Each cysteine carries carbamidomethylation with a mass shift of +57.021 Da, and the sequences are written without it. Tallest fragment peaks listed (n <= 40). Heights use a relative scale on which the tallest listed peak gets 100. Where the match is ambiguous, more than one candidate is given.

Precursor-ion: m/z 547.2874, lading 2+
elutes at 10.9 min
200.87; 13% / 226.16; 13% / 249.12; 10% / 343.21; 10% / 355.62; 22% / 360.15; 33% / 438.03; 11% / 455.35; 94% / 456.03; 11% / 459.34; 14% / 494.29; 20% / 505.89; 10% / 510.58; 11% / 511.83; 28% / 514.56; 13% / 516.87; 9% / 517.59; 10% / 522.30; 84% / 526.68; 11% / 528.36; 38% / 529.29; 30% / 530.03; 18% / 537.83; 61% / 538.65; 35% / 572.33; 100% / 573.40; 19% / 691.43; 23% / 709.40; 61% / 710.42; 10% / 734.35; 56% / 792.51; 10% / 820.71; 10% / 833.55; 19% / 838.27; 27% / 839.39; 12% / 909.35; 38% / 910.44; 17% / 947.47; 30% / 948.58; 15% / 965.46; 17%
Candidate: ALAEHPDVNK
Conf.: 0.99
Other possibilities: none
Modifications: none; Molecular formula: C47H76N14O16; Matched intensity: 68%; Bond coverage: 8 of 9; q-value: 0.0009; Order not shown by the fragments: P6-D7
Ions assigned: 343.21 = y3-NH3, 360.15 = y3, 455.35 = y8(2+), 494.29 = a5, 511.83 = y9(2+), 522.30 = b5, 537.83 = p-H2O(2+), 572.33 = y5, 573.40 = y5+i, 709.40 = y6, 710.42 = y6+i, 734.35 = b7, 833.55 = b8, 838.27 = y7, 839.39 = y7+i, 909.35 = y8, 910.44 = y8+i, 947.47 = b9, 948.58 = b9+i

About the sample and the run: Sample conditions: organism: Thraustochytrium sp; strain: ATCC 26185; material: cells; treatment: NaCl 0 g/L. For digestion, trypsin was used. The fragmentation method was CID. Fragment tolerance: 0.5 m/z.